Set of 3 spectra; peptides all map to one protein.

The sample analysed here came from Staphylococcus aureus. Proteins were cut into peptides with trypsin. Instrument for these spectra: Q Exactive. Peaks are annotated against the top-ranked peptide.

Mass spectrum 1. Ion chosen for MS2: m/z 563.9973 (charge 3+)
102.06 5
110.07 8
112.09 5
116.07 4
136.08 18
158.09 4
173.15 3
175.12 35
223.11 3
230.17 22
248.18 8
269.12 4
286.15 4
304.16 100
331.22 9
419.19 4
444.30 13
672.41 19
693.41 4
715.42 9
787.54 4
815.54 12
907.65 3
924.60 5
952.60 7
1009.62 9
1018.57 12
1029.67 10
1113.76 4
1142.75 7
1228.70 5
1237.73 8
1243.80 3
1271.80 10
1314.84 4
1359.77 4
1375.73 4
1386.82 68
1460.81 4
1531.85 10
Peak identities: {"175.12": "y1", "304.16": "y2", "419.19": "y3", "1018.57": "y6", "1359.77": "y9", "331.22": "b1", "444.30": "b2", "672.41": "b4", "1029.67": "b5", "1142.75": "b6", "1271.80": "b7", "1386.82": "b8", "158.09": "y1-NH3", "286.15": "y2-H2O", "1243.80": "a7", "715.42": "internal DK(tmt)LE", "102.06": "imm(E)", "112.09": "imm(R-NH3)", "230.17": "whole tag"}
Candidate: (tmt)-TIIDK(tmt)LEDER [0.99]

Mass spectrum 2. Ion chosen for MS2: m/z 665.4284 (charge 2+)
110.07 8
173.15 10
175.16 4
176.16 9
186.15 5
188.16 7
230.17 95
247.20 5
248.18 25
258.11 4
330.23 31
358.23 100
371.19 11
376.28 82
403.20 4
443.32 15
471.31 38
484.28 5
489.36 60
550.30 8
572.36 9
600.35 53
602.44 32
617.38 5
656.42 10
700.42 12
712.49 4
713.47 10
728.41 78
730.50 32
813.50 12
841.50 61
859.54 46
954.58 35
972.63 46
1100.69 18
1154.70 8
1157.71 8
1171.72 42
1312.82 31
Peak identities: {"376.28": "y1", "489.36": "y2", "602.44": "y3", "730.50": "y4", "859.54": "y5", "972.63": "y6", "358.23": "b1", "471.31": "b2", "600.35": "b3", "728.41": "b4", "841.50": "b5", "954.58": "b6", "712.49": "y4-H2O", "713.47": "y4-NH3", "330.23": "a1", "443.32": "a2", "572.36": "a3", "700.42": "a4", "813.50": "a5", "656.42": "precursor-H2O++", "258.11": "internal EQ", "371.19": "internal IEQ", "484.28": "internal IEQI", "230.17": "whole tag"}
Candidate: (tmt)-QIEQIIK(tmt) [0.99]

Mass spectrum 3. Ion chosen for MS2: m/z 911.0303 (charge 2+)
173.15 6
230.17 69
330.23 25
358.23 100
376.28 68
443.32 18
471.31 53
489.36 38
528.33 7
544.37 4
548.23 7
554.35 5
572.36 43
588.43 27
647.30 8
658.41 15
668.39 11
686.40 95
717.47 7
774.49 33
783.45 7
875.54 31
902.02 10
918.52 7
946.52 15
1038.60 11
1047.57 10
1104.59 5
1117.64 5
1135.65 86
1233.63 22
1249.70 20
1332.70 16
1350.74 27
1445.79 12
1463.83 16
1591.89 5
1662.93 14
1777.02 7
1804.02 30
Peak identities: {"376.28": "y1", "489.36": "y2", "588.43": "y3", "717.47": "y4", "774.49": "y5", "875.54": "y6", "1038.60": "y7", "1135.65": "y8", "1249.70": "y9", "1350.74": "y10", "1463.83": "y11", "358.23": "b1", "471.31": "b2", "572.36": "b3", "686.40": "b4", "783.45": "b5", "946.52": "b6", "1047.57": "b7", "1104.59": "b8", "1233.63": "b9", "1332.70": "b10", "1445.79": "b11", "1117.64": "y8-H2O", "554.35": "b3-H2O", "668.39": "b4-H2O", "330.23": "a1", "443.32": "a2", "544.37": "a3", "658.41": "a4", "918.52": "a6", "902.02": "precursor-H2O++", "548.23": "internal PYTGE", "647.30": "internal PYTGEV", "230.17": "whole tag"}
Candidate: (tmt)-QITNPYTGEVIK(tmt) [0.99]

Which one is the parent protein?
Uncharacterized protein SAV1409 (SAV1409, Q99U78).

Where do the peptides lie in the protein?
QITNPYTGEVIK (124-135), QIEQIIK (192-198), TIIDKLEDER (241-250).

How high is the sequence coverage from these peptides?
29 of 263 residues; coverage 11%.